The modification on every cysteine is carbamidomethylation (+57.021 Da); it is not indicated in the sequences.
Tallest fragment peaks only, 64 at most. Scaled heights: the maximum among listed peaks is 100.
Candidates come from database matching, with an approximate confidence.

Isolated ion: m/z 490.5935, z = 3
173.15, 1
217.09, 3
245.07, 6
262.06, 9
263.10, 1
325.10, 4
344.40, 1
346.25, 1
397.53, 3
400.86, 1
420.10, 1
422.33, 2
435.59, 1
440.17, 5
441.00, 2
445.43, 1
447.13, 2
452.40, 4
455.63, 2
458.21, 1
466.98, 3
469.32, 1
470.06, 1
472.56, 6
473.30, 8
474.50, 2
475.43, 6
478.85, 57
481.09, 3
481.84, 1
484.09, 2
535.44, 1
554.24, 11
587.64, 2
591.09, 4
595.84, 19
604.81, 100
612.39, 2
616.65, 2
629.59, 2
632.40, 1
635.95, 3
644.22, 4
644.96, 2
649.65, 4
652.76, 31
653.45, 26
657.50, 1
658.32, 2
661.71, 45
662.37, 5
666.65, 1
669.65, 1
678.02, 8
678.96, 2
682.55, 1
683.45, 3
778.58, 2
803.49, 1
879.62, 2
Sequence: FNTEVTENLMK(+8.01)K(+8.01)
Chance of being right: 99%
Next best: none
Chemical formula: C51[13C]12H104N12[15N]4O21S; Calculated monoisotopic mass: 1468.7567 Da; Mass error: +1.4 ppm; Explained intensity: 54%; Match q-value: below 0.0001; From protein: Large ribosomal subunit protein uL5 (rplE, A6QJ80); Taxon: Staphylococcus aureus; Stretches of unproven order: E4-V5, E7-K12
Fragment annotation: y6 (778.58); y7²⁺ +T (440.17); y9²⁺ +EV (554.24); y10²⁺ +T (604.81); y11²⁺ +N (661.71); b2 +FN (262.06); b5 +TEV (591.09); y10-H2O²⁺ (595.84); y11-H2O²⁺ (652.76); b2-NH3 (245.07)

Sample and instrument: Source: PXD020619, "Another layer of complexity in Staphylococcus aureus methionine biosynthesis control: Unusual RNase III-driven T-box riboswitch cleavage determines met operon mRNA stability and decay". Sample from Staphylococcus aureus subsp. aureus str. Newman. Peptides were produced with trypsin as the protease. Fragmentation mode: CID. Expect fragment mass errors of up to 0.5 m/z.